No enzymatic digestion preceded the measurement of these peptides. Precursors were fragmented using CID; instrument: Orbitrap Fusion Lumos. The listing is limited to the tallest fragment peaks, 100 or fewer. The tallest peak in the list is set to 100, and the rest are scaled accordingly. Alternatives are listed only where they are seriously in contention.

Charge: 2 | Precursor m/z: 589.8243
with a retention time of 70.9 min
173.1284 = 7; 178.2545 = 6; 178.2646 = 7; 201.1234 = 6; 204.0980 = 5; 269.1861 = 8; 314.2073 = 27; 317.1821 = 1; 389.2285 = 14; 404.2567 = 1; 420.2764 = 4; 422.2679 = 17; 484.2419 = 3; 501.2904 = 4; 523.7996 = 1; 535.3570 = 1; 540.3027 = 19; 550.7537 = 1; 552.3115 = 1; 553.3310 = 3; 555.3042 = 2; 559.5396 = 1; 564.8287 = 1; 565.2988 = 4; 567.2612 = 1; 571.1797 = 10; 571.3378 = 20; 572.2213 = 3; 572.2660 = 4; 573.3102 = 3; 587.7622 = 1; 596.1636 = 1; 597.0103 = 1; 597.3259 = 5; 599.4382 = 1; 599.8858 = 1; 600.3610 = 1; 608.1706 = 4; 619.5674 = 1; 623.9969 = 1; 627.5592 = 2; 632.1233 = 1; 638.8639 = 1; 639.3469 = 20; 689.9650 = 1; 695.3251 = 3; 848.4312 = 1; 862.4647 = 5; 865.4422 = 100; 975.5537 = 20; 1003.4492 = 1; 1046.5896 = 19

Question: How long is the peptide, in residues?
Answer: A total of 12 residues.

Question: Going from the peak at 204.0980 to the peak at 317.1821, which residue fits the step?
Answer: With a residue mass of 113.0841, leucine or isoleucine (L/I) matches the gap of 113.0841.

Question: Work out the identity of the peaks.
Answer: a2 at 173.13; b2 at 201.12; y2 at 204.10; b3 at 314.21; y3 at 317.18; b5 at 540.30; y6-NH3 at 565.30; b6 at 597.33; y7 at 639.35; b9 at 862.46; y9 at 865.44; b10 at 975.55; b11 at 1046.59

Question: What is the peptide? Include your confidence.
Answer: SLLPEGPPAIAN
Match probability: 0.99

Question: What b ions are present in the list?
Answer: b2, b3, b5, b6, b9, b10 and b11.